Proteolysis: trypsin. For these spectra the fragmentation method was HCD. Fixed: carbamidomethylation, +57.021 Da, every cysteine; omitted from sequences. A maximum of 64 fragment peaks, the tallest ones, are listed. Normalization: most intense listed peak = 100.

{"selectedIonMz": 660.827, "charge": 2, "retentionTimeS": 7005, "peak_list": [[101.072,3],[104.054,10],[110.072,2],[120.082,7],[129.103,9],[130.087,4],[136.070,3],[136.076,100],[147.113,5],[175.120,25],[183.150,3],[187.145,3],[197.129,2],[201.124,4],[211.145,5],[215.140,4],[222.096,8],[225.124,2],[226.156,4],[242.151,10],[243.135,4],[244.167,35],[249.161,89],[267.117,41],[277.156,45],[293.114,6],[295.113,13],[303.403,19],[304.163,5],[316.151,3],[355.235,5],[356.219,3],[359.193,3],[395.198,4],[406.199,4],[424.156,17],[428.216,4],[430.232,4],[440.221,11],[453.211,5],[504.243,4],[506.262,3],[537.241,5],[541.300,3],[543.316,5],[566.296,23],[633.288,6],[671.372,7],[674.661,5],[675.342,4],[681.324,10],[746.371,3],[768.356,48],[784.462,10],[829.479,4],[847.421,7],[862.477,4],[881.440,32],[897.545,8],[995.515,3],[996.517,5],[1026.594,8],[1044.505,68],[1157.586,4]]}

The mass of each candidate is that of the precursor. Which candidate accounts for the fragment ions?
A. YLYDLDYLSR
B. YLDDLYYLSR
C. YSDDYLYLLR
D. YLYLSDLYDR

Best fit: D
Matched b and y ions per candidate: 6 for A, 4 for B, 2 for C and 10 for D.

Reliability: fairly confident
Identified fragments: y1+ 175.120, y3+ 453.211, y4+ 566.296, y5+ 681.324, y6+ 768.356, y7+ 881.440, y8+ 1044.505, y9+ 1157.586, b2+ 277.156, b3+ 440.221, a2+ 249.161, internal LS 201.124, internal LSD 316.151, imm(Y) 136.076
Another precursor seems to contribute: MYELIQIADPK (2+, m/z 660.85): y1+ 147.113, y2+ 244.167, b2+ 295.113, y3+ 359.193, b3+ 424.156, y4+ 430.232, b4+ 537.241, y5+ 543.316, y6+ 671.372, y7+ 784.462, y8+ 897.545, y9+ 1026.594